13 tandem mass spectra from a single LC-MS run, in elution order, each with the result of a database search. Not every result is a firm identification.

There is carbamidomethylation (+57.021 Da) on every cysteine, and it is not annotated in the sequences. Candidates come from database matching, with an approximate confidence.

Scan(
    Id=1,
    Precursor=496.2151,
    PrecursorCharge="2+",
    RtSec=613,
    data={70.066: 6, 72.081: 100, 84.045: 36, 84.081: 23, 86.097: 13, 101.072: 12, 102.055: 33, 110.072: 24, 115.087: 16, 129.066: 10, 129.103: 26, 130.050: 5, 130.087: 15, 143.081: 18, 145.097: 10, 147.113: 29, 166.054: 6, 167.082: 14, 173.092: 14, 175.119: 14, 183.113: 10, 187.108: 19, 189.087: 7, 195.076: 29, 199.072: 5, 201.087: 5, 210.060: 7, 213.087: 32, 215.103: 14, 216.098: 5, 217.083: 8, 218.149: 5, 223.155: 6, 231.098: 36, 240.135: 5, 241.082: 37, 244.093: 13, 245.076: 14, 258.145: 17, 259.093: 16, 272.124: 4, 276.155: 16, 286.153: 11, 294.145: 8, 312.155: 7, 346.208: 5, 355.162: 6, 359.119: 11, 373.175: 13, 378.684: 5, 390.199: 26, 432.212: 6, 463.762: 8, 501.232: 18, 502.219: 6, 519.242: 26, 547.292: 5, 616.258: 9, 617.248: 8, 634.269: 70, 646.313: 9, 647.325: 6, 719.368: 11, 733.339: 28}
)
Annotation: 147.113 [y1]; 276.155 [y2]; 390.199 [y3]; 519.242 [y4]; 634.269 [y5]; 733.339 [y6]; 259.093 [b2]; 129.103 [y1-H2O]; 130.087 [y1-NH3]; 258.145 [y2-H2O]; 373.175 [y3-NH3]; 501.232 [y4-H2O]; 502.219 [y4-NH3]; 616.258 [y5-H2O]; 617.248 [y5-NH3]; 241.082 [b2-H2O]; 102.055 [a1]; 231.098 [a2]; 187.108 [internal VD-CO]; 215.103 [internal VD]; 216.098 [internal EN-CO]; 217.083 [internal DE-CO]; 244.093 [internal EN]; 245.076 [internal DE]; 359.119 [internal DEN]; 72.081 [Imm-V]; 84.045 [Imm-E-H2O]; 84.081 [Imm-K-NH3]
What it could be: {"EEVDENEK": "99%"}
Calculated mass: 990.4142 Da; Precursor error: +1.5 ppm; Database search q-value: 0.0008; Species: Caenorhabditis elegans

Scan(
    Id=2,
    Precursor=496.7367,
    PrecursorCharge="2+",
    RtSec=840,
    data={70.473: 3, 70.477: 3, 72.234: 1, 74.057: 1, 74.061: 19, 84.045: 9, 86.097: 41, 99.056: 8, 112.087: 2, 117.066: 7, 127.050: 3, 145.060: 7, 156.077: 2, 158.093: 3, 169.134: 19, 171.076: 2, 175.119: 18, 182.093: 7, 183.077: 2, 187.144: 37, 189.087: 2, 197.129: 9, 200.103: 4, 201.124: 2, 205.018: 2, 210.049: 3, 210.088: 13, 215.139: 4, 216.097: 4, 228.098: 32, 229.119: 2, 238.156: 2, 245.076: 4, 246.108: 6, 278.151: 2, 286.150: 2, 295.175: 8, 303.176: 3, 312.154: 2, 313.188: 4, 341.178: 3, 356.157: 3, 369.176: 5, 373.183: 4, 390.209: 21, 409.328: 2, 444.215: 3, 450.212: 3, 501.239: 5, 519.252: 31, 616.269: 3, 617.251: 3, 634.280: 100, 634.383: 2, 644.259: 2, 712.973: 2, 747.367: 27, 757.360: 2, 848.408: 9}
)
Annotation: 175.119 [y1]; 303.176 [y2]; 390.209 [y3]; 519.252 [y4]; 634.280 [y5]; 747.367 [y6]; 848.408 [y7]; 145.060 [b2]; 246.108 [b3]; 158.093 [y1-NH3]; 286.150 [y2-NH3]; 373.183 [y3-NH3]; 501.239 [y4-H2O]; 616.269 [y5-H2O]; 617.251 [y5-NH3]; 127.050 [b2-H2O]; 228.098 [b3-H2O]; 341.178 [b4-H2O]; 117.066 [a2]; 171.076 [internal ST-H2O]; 187.144 [internal TI-CO]; 189.087 [internal ST]; 197.129 [internal TI-H2O]; 201.124 [internal ID-CO]; 215.139 [internal TI]; 216.097 [internal SQ]; 229.119 [internal ID]; 245.076 [internal DE]; 74.061 [Imm-T]; 84.045 [Imm-E-H2O]; 86.097 [Imm-L/I]; 112.087 [Imm-R-NH3]
What it could be: {"GSTIDESQR": "99%"}
Calculated mass: 991.4571 Da; Precursor error: +1.8 ppm; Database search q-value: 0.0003; Species: Caenorhabditis elegans

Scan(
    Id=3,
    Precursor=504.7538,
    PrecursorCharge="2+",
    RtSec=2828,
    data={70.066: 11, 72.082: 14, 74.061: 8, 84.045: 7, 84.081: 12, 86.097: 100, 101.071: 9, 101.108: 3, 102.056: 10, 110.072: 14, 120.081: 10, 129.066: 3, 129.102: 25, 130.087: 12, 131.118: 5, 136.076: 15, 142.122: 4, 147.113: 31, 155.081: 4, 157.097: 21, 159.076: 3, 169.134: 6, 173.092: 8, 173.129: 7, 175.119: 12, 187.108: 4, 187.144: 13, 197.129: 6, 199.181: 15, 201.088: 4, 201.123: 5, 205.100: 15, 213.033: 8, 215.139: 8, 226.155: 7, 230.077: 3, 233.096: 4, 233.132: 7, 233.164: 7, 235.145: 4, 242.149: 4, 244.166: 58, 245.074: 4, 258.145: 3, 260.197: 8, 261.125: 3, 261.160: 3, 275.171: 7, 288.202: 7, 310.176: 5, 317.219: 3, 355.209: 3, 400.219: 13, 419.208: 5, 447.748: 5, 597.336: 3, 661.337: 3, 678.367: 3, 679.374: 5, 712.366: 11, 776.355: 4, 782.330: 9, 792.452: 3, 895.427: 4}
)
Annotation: 147.113 [y1]; 275.171 [y3]; 782.330 [y7]; 895.427 [y8]; 129.102 [y1-H2O]; 130.087 [y1-NH3]; 201.123 [y2-NH3]; 258.145 [y3-NH3]; 199.181 [a2]; 84.081 [Imm-K-NH3]; 86.097 [Imm-L/I]; 101.108 [Imm-K]; 136.076 [Imm-Y]
What it could be: {"LLDNYDGAK": "80%"}

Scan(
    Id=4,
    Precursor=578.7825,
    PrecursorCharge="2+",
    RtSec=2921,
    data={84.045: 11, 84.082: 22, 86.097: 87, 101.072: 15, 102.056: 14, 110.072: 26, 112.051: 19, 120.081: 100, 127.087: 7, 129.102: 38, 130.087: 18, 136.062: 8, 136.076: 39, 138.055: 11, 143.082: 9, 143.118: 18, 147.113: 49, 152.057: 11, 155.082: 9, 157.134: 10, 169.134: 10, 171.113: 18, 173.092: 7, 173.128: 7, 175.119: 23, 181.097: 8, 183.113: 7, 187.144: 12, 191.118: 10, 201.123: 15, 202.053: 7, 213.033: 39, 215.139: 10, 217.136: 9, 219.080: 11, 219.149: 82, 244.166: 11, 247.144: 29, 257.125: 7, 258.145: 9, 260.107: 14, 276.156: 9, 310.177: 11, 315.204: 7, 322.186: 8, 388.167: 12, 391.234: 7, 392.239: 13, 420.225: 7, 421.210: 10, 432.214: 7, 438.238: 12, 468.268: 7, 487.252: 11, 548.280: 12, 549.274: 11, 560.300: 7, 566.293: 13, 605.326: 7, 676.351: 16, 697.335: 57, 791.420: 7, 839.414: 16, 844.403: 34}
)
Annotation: 147.113 [y1]; 276.156 [y2]; 676.351 [y6]; 839.414 [y7]; 171.113 [b2]; 129.102 [y1-H2O]; 130.087 [y1-NH3]; 258.145 [y2-H2O]; 143.118 [a2]; 84.045 [Imm-E-H2O]; 84.082 [Imm-K-NH3]; 86.097 [Imm-L/I]; 102.056 [Imm-E]; 136.076 [Imm-Y]
What it could be: {"VAM[Oxidation]YSAELEK": "99%"}
Calculated mass: 1155.5482 Da; Precursor error: +2.0 ppm; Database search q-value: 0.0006; Species: Caenorhabditis elegans

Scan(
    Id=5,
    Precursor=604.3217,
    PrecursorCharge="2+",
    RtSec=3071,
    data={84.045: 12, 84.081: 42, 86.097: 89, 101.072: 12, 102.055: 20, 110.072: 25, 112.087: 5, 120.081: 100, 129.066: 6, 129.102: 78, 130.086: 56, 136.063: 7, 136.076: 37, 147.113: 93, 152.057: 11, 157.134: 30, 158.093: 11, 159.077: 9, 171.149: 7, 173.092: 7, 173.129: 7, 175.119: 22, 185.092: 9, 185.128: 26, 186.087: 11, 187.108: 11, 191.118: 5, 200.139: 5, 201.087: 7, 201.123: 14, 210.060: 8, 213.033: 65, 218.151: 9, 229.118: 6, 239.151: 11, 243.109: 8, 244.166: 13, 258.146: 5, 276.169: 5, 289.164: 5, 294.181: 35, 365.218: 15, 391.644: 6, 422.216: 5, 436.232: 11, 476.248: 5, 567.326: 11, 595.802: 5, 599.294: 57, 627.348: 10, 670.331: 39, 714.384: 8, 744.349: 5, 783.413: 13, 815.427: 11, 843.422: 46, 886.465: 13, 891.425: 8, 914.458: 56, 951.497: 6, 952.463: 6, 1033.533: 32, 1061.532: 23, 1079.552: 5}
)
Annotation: 147.113 [y1]; 294.181 [y2]; 365.218 [y3]; 952.463 [y8]; 627.348 [b5]; 714.384 [b6]; 843.422 [b7]; 422.216 [b7^2+]; 914.458 [b8]; 1061.532 [b9]; 129.102 [y1-H2O]; 130.086 [y1-NH3]; 276.169 [y2-H2O]; 476.248 [y4-H2O]; 239.151 [b2-NH3]; 815.427 [a7]; 886.465 [a8]; 1033.533 [a9]; 595.802 [p-NH3^2+]; 173.092 [internal EA-CO]; 201.087 [internal EA]; 84.045 [Imm-E-H2O]; 84.081 [Imm-K-NH3]; 86.097 [Imm-L/I]; 102.055 [Imm-E]; 112.087 [Imm-R-NH3]; 120.081 [Imm-F]
What it could be: {"VRLEESEAFK": "99%"}
Calculated mass: 1206.6245 Da; Precursor error: +3.6 ppm; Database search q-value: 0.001; Species: Caenorhabditis elegans

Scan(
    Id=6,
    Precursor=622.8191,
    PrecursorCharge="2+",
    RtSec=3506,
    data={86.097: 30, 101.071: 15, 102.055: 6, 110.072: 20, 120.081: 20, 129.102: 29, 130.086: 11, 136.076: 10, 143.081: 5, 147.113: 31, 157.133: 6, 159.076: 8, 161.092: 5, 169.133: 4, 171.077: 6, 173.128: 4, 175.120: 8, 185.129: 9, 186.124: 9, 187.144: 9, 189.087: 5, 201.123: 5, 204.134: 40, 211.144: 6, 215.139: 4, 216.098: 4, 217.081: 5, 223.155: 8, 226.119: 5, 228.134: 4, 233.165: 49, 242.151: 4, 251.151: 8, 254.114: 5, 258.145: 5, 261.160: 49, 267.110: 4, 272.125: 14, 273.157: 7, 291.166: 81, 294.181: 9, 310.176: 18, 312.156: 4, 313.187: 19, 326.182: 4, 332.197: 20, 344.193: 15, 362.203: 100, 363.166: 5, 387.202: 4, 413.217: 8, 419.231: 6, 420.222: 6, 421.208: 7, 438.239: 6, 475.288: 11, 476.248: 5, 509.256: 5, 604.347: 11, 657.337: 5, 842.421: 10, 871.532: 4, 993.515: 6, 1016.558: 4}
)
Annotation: 147.113 [y1]; 413.217 [y3]; 657.337 [y5]; 842.421 [y7]; 189.087 [b2]; 129.102 [y1-H2O]; 130.086 [y1-NH3]; 258.145 [y2-H2O]; 171.077 [b2-H2O]; 272.125 [b3-H2O]; 161.092 [a2]; 86.097 [Imm-L/I]; 102.055 [Imm-E]; 110.072 [Imm-H]
What it could be: {"STTINAMLHEK": "99%"}
Calculated mass: 1243.6231 Da; Precursor error: +0.5 ppm; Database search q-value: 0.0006; Species: Caenorhabditis elegans

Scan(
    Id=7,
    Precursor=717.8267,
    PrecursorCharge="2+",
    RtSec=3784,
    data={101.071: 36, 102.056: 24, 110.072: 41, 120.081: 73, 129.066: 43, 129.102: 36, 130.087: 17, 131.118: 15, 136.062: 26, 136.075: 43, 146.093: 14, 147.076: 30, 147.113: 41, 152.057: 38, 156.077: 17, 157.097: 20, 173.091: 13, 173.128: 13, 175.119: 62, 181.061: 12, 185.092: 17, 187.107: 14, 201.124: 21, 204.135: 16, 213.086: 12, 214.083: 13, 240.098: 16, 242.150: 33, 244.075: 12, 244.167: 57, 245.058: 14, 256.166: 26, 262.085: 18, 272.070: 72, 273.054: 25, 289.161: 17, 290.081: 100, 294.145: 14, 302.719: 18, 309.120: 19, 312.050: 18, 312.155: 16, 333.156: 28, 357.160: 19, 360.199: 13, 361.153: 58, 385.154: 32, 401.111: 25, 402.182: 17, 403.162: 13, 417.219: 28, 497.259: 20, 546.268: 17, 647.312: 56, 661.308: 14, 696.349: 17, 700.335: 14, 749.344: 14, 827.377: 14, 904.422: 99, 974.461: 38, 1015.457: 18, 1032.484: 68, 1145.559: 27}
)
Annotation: 175.119 [y1]; 289.161 [y2]; 417.219 [y3]; 546.268 [y4]; 647.312 [y5]; 904.422 [y7]; 1032.484 [y8]; 1145.559 [y9]; 290.081 [b2]; 403.162 [b3]; 700.335 [y6-H2O]; 1015.457 [y8-NH3]; 272.070 [b2-H2O]; 385.154 [b3-H2O]; 102.056 [a1]; 262.085 [a2]; 402.182 [internal CIQ]; 101.071 [Imm-Q]
What it could be: {"ECIQWATEQNR": "99%"}
Calculated mass: 1433.6358 Da; Precursor error: +2.1 ppm; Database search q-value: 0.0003; Species: Caenorhabditis elegans

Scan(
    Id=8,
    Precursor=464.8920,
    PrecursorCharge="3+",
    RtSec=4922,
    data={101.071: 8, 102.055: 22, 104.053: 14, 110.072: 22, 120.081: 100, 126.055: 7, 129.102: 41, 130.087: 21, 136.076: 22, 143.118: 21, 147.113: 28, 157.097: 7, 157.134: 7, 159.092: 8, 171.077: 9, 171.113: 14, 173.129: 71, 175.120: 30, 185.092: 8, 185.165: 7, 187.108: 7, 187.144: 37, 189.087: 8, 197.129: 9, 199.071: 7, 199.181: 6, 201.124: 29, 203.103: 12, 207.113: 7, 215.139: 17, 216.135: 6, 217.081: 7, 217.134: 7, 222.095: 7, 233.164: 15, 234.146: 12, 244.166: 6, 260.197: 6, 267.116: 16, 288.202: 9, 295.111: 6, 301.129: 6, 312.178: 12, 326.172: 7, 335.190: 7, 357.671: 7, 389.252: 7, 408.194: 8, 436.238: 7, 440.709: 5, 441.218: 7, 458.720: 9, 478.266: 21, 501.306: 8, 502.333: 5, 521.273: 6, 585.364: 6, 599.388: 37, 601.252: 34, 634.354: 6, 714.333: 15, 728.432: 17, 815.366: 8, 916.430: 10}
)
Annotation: 175.120 [y1]; 312.178 [y2]; 441.218 [y3]; 601.252 [y4]; 301.129 [y4^2+]; 714.333 [y5]; 357.671 [y5^2+]; 408.194 [y6^2+]; 916.430 [y7]; 458.720 [y7^2+]; 217.081 [b2]; 199.071 [b2-H2O]; 102.055 [a1]; 189.087 [a2]; 110.072 [Imm-H]; 120.081 [Imm-F]
What it could be: {"ESFITTICEHR": "99%"}
Calculated mass: 1391.6503 Da; Precursor error: +2.7 ppm; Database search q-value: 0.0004; Species: Caenorhabditis elegans
Likely co-fragmented peptide: SIEPLTIR (2+), giving 201.124 [b2]; 288.202 [y2]; 389.252 [y3]; 502.333 [y4]; 599.388 [y5]; 728.432 [y6]

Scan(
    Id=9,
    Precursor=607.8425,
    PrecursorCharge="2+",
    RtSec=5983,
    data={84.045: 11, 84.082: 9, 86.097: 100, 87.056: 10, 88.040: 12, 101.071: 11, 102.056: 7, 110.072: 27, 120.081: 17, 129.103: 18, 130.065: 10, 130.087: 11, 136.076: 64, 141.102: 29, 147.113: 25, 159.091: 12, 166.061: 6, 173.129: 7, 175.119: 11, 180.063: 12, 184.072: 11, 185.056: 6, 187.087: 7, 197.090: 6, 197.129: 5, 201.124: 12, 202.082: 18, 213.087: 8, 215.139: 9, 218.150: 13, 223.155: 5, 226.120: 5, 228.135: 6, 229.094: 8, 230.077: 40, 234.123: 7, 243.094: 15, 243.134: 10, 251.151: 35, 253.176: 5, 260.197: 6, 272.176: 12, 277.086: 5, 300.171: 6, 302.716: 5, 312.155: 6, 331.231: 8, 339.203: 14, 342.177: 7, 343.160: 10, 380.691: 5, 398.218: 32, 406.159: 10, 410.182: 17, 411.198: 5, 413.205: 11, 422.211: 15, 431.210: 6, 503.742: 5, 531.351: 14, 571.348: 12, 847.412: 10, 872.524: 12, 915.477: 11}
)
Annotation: 147.113 [y1]; 218.150 [y2]; 331.231 [y3]; 531.351 [y5]; 872.524 [y8]; 230.077 [b2]; 343.160 [b3]; 129.103 [y1-H2O]; 130.087 [y1-NH3]; 201.124 [y2-NH3]; 87.056 [a1]; 202.082 [a2]; 342.177 [internal INN]; 84.082 [Imm-K-NH3]; 86.097 [Imm-L/I]; 88.040 [Imm-D]
What it could be: {"NDINNISLLAK": "99%"}
Calculated mass: 1213.6667 Da; Precursor error: +3.1 ppm; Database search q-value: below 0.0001; Species: Caenorhabditis elegans

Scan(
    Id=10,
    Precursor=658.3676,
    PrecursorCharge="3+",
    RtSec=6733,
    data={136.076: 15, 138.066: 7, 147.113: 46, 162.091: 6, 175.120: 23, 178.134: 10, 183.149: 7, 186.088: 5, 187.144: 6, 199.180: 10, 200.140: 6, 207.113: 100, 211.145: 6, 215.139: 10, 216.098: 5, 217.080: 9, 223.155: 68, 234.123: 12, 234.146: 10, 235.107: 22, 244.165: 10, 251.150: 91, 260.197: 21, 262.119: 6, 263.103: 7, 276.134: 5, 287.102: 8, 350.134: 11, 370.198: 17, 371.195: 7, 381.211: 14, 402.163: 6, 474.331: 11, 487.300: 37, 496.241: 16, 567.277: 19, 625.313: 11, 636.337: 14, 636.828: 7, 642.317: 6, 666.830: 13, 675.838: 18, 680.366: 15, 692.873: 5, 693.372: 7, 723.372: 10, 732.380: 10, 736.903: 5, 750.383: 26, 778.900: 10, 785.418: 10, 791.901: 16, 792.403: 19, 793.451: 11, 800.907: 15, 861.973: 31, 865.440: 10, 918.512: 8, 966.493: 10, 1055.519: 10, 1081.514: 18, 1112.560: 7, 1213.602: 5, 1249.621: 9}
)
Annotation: 147.113 [y1]; 260.197 [y2]; 187.144 [y3^2+]; 474.331 [y4]; 736.903 [y13^2+]; 793.451 [y14^2+]; 861.973 [y15^2+]; 918.512 [y16^2+]; 251.150 [b2]; 692.873 [b12^2+]; 750.383 [b13^2+]; 800.907 [b14^2+]; 370.198 [b3-H2O]; 791.901 [b14-H2O^2+]; 223.155 [a2]; 215.139 [internal TL]; 693.372 [b12^2+ isotope]; 792.403 [b14-H2O^2+ isotope]
What it could be: {"HLHLAIRGDEELDTLIK": "99%"}
Calculated mass: 1972.0742 Da; Precursor error: +3.4 ppm; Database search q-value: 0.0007; Species: Caenorhabditis elegans

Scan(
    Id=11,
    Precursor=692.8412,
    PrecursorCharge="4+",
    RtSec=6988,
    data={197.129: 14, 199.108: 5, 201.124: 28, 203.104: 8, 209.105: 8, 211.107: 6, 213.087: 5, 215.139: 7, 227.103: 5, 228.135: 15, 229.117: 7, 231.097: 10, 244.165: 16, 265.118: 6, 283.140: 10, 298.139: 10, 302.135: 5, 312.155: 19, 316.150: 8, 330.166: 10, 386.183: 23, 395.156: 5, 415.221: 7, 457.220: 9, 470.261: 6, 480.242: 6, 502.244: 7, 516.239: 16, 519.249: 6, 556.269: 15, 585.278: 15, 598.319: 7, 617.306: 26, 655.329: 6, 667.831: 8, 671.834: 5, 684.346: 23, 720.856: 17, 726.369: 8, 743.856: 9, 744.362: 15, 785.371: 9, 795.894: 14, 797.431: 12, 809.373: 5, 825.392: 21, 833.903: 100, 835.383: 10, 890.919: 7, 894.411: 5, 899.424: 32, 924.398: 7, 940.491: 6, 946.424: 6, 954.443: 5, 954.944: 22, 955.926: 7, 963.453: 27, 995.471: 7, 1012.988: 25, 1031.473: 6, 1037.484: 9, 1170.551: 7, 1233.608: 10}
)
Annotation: 598.319 [y9^2+]; 655.329 [y10^2+]; 720.856 [y11^2+]; 785.371 [y12^2+]; 833.903 [y13^2+]; 556.269 [y13^3+]; 899.424 [y14^2+]; 963.453 [y15^2+]; 1012.988 [y16^2+]; 1170.551 [y19^2+]; 201.124 [b2]; 330.166 [b3]; 825.392 [y13-NH3^2+]; 890.919 [y14-NH3^2+]; 954.443 [y15-H2O^2+]; 954.944 [y15-NH3^2+]; 312.155 [b3-H2O]; 726.369 [b7-H2O]; 199.108 [internal PE-CO]; 203.104 [internal TE-CO]; 211.107 [internal EV-H2O]; 213.087 [internal TE-H2O]; 227.103 [internal PE]; 228.135 [internal VQ]; 229.117 [internal EV]; 231.097 [internal TE]; 298.139 [internal DSI-H2O]; 302.135 [internal VDS]; 316.150 [internal DSI]; 415.221 [internal VDSI]
What it could be: {"VTEVDSIVQMPEMNHQEVEELRR": "99%"}
Calculated mass: 2767.3269 Da; Precursor error: +3.2 ppm; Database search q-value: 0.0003; Species: Caenorhabditis elegans

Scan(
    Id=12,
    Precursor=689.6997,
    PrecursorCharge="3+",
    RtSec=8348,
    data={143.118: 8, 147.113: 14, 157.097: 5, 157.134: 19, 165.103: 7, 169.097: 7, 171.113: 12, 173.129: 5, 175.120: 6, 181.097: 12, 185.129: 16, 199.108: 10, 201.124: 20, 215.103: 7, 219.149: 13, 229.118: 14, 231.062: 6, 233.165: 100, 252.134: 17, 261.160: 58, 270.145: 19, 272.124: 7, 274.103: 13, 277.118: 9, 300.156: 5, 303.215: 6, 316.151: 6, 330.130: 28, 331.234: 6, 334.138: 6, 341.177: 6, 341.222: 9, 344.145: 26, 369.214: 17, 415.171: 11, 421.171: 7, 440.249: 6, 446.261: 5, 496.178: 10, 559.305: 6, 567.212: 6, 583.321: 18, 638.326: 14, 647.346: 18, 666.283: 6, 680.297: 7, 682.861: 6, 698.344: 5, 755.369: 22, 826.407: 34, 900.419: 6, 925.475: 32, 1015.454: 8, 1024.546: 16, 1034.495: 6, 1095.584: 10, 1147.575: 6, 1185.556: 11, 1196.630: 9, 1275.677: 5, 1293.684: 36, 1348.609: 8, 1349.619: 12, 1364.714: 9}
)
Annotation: 147.113 [y1]; 331.234 [y3]; 446.261 [y4]; 583.321 [y5]; 698.344 [y6]; 755.369 [y7]; 826.407 [y8]; 925.475 [y9]; 1024.546 [y10]; 1095.584 [y11]; 1196.630 [y12]; 1293.684 [y13]; 647.346 [y13^2+]; 1364.714 [y14]; 682.861 [y14^2+]; 261.160 [b2]; 1275.677 [y13-H2O]; 233.165 [a2]; 143.118 [internal AV-CO]; 169.097 [internal AP]; 171.113 [internal AV]; 181.097 [internal PT-H2O]; 199.108 [internal PT]; 201.124 [internal DI-CO]; 215.103 [internal VD]; 229.118 [internal DI]; 231.062 [internal DD]; 252.134 [internal APT-H2O]; 270.145 [internal APT]; 300.156 [internal DIA]; 330.130 [internal VDD]; 344.145 [internal DDI]; 369.214 [internal PTAV]
What it could be: {"LFVDDIAPTAVVAGDHDALK": "99%"}
Calculated mass: 2066.0684 Da; Precursor error: +4.3 ppm; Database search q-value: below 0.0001; Species: Caenorhabditis elegans
Likely co-fragmented peptide: LASGEFIYGIDFDYGDRK (3+), giving 185.129 [b2]; 303.215 [y2]; 638.326 [y5]; 900.419 [y7]; 1015.454 [y8]; 1185.556 [y10]

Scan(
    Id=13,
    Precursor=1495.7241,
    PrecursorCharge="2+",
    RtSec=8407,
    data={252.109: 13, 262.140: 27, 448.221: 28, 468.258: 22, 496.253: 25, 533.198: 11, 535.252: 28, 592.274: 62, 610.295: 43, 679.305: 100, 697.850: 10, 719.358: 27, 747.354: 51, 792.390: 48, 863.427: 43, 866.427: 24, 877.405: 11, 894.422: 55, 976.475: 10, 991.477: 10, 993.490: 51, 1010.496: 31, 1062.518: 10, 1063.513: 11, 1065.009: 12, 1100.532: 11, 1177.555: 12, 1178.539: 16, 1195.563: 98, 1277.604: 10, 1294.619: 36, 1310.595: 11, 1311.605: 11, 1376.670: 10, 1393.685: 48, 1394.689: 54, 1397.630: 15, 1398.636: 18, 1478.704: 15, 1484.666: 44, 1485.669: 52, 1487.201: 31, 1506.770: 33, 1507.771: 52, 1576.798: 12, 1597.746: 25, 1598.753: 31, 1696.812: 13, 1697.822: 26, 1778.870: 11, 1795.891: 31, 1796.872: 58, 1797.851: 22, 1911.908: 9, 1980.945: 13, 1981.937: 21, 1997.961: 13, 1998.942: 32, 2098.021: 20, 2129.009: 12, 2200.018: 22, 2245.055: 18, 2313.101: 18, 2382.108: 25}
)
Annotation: 262.140 [y2]; 448.221 [y3]; 535.252 [y4]; 592.274 [y5]; 679.305 [y6]; 792.390 [y7]; 863.427 [y8]; 1010.496 [y9]; 1310.595 [y12]; 1397.630 [y13]; 1484.666 [y14]; 1597.746 [y15]; 1696.812 [y16]; 1997.961 [y19]; 496.253 [b5]; 610.295 [b6]; 747.354 [b7]; 894.422 [b8]; 993.490 [b9]; 1294.619 [b12]; 1393.685 [b13]; 1506.770 [b14]; 1980.945 [b19]; 1778.870 [y17-NH3]; 1062.518 [b10-H2O]; 1376.670 [b13-NH3]; 468.258 [a5]; 719.358 [a7]; 866.427 [a8]; 1487.201 [p-NH3^2+]; 252.109 [internal HN]; 1063.513 [b10-H2O isotope]; 1311.605 [y12 isotope]; 1394.689 [b13 isotope]; 1398.636 [y13 isotope]; 1485.669 [y14 isotope]; 1507.771 [b14 isotope]; 1598.753 [y15 isotope]; 1697.822 [y16 isotope]; 1981.937 [b19 isotope]
What it could be: {"SLTGHNHFVSDVVISSDGQFALSGSWDK": "99%"}
Calculated mass: 2989.4206 Da; Precursor error: +4.4 ppm; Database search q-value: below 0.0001; Species: Caenorhabditis elegans

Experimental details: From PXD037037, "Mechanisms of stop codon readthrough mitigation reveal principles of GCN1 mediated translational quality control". Species in the dataset: Caenorhabditis elegans and Homo sapiens. Proteolysis was carried out with trypsin. Measured on Q Exactive HF (HCD).